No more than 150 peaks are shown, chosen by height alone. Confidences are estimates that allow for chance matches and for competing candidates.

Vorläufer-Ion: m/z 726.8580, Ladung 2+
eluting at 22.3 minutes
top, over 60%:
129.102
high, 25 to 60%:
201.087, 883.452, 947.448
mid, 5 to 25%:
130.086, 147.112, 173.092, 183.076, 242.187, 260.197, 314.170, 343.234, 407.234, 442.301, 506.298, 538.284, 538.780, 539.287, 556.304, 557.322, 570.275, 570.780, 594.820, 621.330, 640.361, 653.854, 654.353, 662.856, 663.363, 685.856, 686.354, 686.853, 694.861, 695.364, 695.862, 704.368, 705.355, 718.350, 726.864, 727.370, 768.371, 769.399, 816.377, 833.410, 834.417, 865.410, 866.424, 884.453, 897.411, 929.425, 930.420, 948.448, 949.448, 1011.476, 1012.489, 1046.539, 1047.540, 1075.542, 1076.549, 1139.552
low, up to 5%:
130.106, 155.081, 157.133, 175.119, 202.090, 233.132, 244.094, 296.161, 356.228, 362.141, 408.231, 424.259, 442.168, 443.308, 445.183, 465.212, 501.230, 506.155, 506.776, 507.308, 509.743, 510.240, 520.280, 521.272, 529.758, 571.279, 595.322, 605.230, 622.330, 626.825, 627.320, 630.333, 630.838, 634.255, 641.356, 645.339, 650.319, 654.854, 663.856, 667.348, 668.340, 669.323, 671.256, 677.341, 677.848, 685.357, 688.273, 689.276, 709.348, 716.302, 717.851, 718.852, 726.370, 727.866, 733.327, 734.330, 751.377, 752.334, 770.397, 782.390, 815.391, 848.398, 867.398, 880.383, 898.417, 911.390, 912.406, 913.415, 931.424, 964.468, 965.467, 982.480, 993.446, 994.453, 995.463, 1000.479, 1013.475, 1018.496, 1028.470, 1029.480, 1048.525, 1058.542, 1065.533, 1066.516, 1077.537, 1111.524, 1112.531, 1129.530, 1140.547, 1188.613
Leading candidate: EALKNEM[Oxidation]DVM[Oxidation]IK
Confidence in the match: 0.99
PTMs: oxidation on M7 and oxidation on M10 | Formula: C60H105N15O22S2 | Calculated monoisotopic mass: 1451.7000 Da | Intensity explained: 57% | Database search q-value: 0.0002 | From protein: Inositol monophosphatase 1 (Impa1, O55023) | Taxon: Mus musculus | Residues whose order the peaks leave open: E1-A2, K4-N5
What each peak is: 129.102 -> y1-H2O, 947.448 -> y8-CH4SO, 201.087 -> b2, 948.448 -> y8-CH4SO isotope, 147.112 -> y1, 242.187 -> y2-H2O, 260.197 -> y2, 407.234 -> y3, 695.364 -> parent-CH4SO++ isotope, 506.298 -> y4, 173.092 -> a2, 442.301 -> y4-CH4SO, 694.861 -> parent-CH4SO++, 343.234 -> y3-CH4SO, 833.410 -> y7-CH4SO, 1075.542 -> y9-CH4SO, 183.076 -> b2-H2O, 570.275 -> y9++, 704.368 -> y6-CH4SO, 130.086 -> y1-NH3, 1076.549 -> y9-CH4SO isotope, 897.411 -> y7, 556.304 -> b5, 594.820 -> y10-CH4SO++, 695.862 -> parent-CH4SO++ 2nd isotope, 768.371 -> y6, 621.330 -> y5, 718.350 -> parent-NH3++, 949.448 -> y8-CH4SO 2nd isotope, 570.780 -> y9++ isotope, 314.170 -> b3, 834.417 -> y7-CH4SO isotope, 1139.552 -> y9, 595.322 -> y10-CH4SO++ isotope, 130.106 -> y1-H2O isotope, 994.453 -> y8-H2O isotope, 717.851 -> parent-H2O++, 626.825 -> y10++, 993.446 -> y8-H2O, 667.348 -> b6-H2O, 362.141 -> internal-M[Oxidation]DV, 898.417 -> y7 isotope, 668.340 -> b6-NH3, 296.161 -> b3-H2O, 685.357 -> b6, 506.155 -> internal-NEM[Oxidation]D, 1140.547 -> y9 isotope, 571.279 -> y9++ 2nd isotope, 443.308 -> y4-CH4SO isotope, 465.212 -> b8-H2O++, 622.330 -> y5 isotope, 1029.480 -> b9-H2O isotope, 424.259 -> b4-H2O, 202.090 -> b2 isotope, 880.383 -> y7-NH3, 1028.470 -> b9-H2O, 356.228 -> internal-LKN, 982.480 -> b9-CH4SO, 995.463 -> y8-H2O 2nd isotope, 718.852 -> parent-NH3++ isotope

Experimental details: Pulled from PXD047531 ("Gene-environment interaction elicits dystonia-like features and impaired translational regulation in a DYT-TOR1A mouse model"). The sample was prepared from Mus musculus. Experimental condition: material: cerebral cortex; treatment: naive (no nerve injury); fraction: 5. The proteins underwent trypsin digestion. The instrument was Orbitrap Fusion, and the fragmentation method was HCD.